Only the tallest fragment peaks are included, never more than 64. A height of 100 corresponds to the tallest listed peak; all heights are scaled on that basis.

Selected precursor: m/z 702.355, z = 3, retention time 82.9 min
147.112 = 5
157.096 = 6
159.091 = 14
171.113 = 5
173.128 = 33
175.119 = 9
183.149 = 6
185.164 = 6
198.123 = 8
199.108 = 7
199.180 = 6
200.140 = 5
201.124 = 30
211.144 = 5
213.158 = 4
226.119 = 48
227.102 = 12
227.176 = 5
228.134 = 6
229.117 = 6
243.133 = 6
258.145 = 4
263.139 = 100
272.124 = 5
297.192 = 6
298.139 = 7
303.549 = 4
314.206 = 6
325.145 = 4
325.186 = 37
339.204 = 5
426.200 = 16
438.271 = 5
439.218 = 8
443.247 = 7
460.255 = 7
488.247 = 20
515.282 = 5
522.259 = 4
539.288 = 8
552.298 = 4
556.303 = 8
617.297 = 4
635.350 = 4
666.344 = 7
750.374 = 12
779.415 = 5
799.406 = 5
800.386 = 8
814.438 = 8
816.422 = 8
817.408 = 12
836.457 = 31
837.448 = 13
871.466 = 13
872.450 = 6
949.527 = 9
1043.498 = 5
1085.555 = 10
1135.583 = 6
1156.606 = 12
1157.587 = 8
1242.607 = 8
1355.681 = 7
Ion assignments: 263.139 -> y2 +PF, 426.200 -> y3 +Y, 750.374 -> y6 +PQV, 201.124 -> b2 +TV, 314.206 -> b3 +L, 443.247 -> b4 +E, 817.408 -> b7 +LM[Oxidation]N, 1043.498 -> b9 +PE, 1242.607 -> b11 +AQ, 1355.681 -> b12 +L, 799.406 -> b7-H2O, 800.386 -> b7-NH3, 173.128 -> a2, 298.139 -> PEA internal, 325.186 -> PQV internal, 438.271 -> LPQV internal, 488.247 -> PQVY internal
Sequence: TVLELM[Oxidation]NPEAQLPQVYPF
Confidence: 0.99
PTMs: oxidation on M6
Calculated monoisotopic mass: 2104.0551 Da
Explained intensity: 45%
Bond coverage: 9 of 17
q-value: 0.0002
Source protein: Ras GTPase-activating-like protein IQGAP1 (IQGAP1, A0A3Q1MIB0)
Species: Bos taurus
Measured neutral mass: 2104.043 Da
Termini: one end was not made by the enzyme
Order taken from the database: T1-V2, L5-N7, P8-E9, A10-Q11, P13-V15, P17-F18

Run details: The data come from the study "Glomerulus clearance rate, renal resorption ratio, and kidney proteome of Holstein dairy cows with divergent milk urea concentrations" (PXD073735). The sample was prepared from Bos taurus. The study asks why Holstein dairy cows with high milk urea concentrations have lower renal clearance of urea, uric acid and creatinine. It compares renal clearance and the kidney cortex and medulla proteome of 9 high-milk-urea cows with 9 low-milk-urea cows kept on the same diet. Experimental condition: strain: German Holstein; material: kidney cortex and medulla; medium: total mixed ration, 15% crude protein. Protein cleavage by trypsin. Data acquired on Q Exactive HF.